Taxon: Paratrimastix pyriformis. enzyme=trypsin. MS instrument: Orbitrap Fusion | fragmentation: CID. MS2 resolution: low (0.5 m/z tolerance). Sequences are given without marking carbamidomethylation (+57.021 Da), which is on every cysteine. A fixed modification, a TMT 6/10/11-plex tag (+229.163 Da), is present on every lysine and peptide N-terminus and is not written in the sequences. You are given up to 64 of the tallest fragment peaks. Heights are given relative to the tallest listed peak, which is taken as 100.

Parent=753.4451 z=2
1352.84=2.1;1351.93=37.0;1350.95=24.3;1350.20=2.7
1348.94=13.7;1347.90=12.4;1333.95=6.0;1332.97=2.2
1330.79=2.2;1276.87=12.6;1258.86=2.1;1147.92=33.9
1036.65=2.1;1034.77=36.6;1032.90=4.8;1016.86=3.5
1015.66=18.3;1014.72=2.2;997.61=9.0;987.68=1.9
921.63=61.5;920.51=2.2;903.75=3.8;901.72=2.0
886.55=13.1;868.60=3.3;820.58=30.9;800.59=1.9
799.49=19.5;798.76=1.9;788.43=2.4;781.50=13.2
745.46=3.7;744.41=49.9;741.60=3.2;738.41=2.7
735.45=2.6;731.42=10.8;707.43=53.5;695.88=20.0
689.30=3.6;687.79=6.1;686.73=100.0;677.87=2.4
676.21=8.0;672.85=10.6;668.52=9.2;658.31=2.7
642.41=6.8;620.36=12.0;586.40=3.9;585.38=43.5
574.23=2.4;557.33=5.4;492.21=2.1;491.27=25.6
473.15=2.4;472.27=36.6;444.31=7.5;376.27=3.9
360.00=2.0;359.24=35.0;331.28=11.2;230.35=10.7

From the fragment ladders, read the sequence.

At charge 2+, a precursor m/z of 753.4451 gives a neutral mass of 1504.876 Da.

Beginning at water plus a proton (19.018), read the y ions from the C-terminus:
y2 491.27: +472.25 = a gap that fits D + K(+229.16) (order open)
y3 620.36: +129.09 = E
y4 707.43: +87.07 = S
y5 820.58: +113.15 = L/I
y6 921.63: +101.05 = T
y7 1034.77: +113.14 = L/I
y8 1147.92: +113.15 = L/I
From the final y ion to the full peptide (MH+): 357.96 = E with the terminal +229.16

Reading the b ions from the N-terminus, with a proton (1.007) as the start:
b1 359.24: +358.23 = E with the terminal +229.16
b2 472.27: +113.03 = L/I
b3 585.38: +113.11 = L/I
b5 799.49: +214.11 = a gap that fits D + V, or L/I + T (order open)
b6 886.55: +87.06 = S
b7 1015.66: +129.11 = E
Step from the final b ion to the whole peptide (MH+ - H2O): 472.21 = a gap that fits D + K(+229.16) (order open)

Reading, N- to C-terminus: ELLTLSE[gap 472.25] (unresolved stretches are given as masses). Any L could be I.

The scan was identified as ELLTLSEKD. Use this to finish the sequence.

472.25: K[TMT6plex]D, 472.285 by calculation
Calculated mass 1504.875 Da; observed 1504.876 Da.

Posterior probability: 99%
Peak assignments: 491.27 (y2 +KD); 620.36 (y3 +E); 707.43 (y4 +S); 820.58 (y5 +L); 921.63 (y6 +T); 1034.77 (y7 +L); 1147.92 (y8 +L); 359.24 (b1 +E); 472.27 (b2 +L); 585.38 (b3 +L); 799.49 (b5 +TL); 886.55 (b6 +S); 1015.66 (b7 +E); 689.30 (y4-18); 668.52 (b4-18); 781.50 (b5-18); 868.60 (b6-18); 997.61 (b7-18); 331.28 (a1); 444.31 (a2); 557.33 (a3); 686.73 (b4 or b8^2); 744.41 (prec-18^2); 473.15 (b2 iso1); 492.21 (y2 iso1); 586.40 (b3 iso1); 800.59 (b5 iso1); 1016.86 (b7 iso1)